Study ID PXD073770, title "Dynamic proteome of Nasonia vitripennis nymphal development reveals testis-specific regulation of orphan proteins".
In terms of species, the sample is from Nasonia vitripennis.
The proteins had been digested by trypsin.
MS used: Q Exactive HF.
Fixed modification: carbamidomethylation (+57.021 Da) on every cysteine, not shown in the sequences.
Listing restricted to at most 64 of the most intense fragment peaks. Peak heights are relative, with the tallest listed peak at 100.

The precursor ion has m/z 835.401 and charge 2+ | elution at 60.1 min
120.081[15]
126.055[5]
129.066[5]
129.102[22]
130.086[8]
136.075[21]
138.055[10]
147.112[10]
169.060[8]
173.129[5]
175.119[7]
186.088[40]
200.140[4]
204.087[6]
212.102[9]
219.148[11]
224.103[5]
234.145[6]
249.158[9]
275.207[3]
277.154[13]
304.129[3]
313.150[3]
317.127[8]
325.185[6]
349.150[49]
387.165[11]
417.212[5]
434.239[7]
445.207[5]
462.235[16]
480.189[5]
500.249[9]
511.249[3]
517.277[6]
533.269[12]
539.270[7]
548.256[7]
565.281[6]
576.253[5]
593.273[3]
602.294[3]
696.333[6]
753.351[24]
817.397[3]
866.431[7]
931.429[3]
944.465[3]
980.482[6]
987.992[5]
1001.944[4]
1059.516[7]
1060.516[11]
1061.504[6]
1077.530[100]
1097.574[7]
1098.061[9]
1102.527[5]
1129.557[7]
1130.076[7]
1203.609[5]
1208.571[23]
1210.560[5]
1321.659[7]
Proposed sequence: GQYLMPNIGYGSNQK [99%]
Modified residues: none | Calculated mass: 1668.7930 Da | Explained intensity: 70% | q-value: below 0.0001 | From protein: 60S ribosomal protein L32 (100115795, K7J204) | Protein's organism: Nasonia vitripennis | Measured neutral mass: 1668.787 Da | Stretches of unproven order: G1-Q2, G11-Q14
Marked peaks:
  1077.53 y10
  349.15 b3
  186.09 b2
  753.35 y7
  1208.57 y11
  129.10 y1-18
  136.08 immonium Y
  462.24 b4
  277.15 internal-YL
  533.27 y5
  387.17 internal-GSNQ
  1060.52 y10-17
  147.11 y1
  249.16 internal-YL-28
  212.10 internal-PN
  169.06 b2-17
  130.09 y1-17
  866.43 y8
  434.24 a4
  1321.66 y12
  539.27 y10^2
  1059.52 y10-18
  696.33 y6
  980.48 y9
  325.19 internal-PNI
  565.28 a5
  445.21 b4-17
  576.25 b5-17
  593.27 b5
  602.29 internal-PNIGYG